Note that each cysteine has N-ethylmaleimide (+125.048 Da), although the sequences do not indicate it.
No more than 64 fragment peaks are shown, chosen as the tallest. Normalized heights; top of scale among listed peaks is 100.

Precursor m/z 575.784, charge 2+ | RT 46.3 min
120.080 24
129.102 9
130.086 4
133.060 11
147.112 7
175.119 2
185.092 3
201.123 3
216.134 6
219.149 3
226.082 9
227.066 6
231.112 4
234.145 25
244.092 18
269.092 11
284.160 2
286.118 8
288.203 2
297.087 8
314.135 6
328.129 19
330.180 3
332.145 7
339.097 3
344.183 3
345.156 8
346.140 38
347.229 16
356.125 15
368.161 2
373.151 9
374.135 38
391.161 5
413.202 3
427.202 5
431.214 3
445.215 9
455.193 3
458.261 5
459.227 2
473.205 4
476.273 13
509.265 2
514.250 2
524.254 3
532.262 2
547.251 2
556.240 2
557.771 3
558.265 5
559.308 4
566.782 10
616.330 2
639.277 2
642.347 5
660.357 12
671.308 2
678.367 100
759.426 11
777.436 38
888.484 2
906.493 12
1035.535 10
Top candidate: no peptide assigned
Observed mass: 1149.553 Da

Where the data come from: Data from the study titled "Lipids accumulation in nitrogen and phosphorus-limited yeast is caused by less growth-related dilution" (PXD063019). Species in the dataset: Yarrowia lipolytica and Rhodotorula toruloides. Experimental condition: strain: IFO0880; material: cells; method: label-free data-dependent acquisition, Orbitrap Fusion Lumos. The proteins were cleaved with trypsin. The method of fragmentation was HCD.